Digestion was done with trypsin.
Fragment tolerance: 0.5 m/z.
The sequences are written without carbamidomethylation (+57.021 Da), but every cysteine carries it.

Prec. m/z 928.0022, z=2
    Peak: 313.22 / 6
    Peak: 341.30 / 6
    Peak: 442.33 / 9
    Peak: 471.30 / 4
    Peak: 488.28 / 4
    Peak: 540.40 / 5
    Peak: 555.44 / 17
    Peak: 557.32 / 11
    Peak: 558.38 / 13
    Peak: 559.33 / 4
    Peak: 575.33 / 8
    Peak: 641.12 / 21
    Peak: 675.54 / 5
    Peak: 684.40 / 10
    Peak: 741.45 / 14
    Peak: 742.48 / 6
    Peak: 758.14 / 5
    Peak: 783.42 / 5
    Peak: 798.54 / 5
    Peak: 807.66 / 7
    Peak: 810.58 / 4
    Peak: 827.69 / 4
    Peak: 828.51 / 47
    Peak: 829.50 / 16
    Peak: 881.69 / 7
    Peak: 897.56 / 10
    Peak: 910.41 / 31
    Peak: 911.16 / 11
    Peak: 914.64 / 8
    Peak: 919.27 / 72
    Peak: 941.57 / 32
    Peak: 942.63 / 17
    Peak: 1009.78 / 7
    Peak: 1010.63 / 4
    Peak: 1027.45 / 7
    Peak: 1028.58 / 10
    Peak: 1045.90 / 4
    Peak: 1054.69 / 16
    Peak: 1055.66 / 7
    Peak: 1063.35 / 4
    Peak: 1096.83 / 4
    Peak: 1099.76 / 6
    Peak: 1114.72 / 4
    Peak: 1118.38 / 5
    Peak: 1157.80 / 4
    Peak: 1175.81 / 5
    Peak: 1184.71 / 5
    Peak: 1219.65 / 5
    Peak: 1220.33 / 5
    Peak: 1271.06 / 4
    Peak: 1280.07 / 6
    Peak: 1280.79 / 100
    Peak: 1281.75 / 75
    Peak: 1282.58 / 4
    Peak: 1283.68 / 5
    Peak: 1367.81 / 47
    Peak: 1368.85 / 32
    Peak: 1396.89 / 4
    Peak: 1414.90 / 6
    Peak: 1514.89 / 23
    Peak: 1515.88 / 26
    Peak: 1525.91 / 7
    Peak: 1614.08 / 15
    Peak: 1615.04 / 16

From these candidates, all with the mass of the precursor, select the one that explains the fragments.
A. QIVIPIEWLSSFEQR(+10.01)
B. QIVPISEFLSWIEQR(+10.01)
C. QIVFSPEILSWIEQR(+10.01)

Answer: C, QIVFSPEILSWIEQR(+10.01). b and y ions matched: 7 for A, 15 for B and 22 for C.

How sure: very high
Ions assigned: 341.30 b3, 442.33 y3, 488.28 b4, 555.44 y4, 557.32 b5-H2O, 558.38 b5-NH3, 559.33 b5-NH3 iso1, 575.33 b5, 641.12 y10²⁺, 675.54 y11-H2O²⁺, 684.40 y11²⁺, 741.45 y5, 742.48 y5 iso1, 758.14 y12²⁺, 783.42 b7-H2O, 798.54 y13-H2O²⁺, 807.66 y13²⁺, 810.58 y6-H2O, 828.51 y6, 829.50 y6 iso1, 897.56 b8-NH3, 914.64 b8, 919.27 parent-H2O²⁺, 941.57 y7, 942.63 y7 iso1, 1009.78 b9-H2O, 1054.69 y8, 1055.66 y8 iso1, 1096.83 b10-H2O, 1114.72 b10, 1280.79 y10, 1281.75 y10 iso1, 1283.68 b11-NH3, 1367.81 y11, 1368.85 y11 iso1, 1396.89 b12-NH3, 1514.89 y12, 1515.88 y12 iso1, 1525.91 b13-NH3, 1614.08 y13, 1615.04 y13 iso1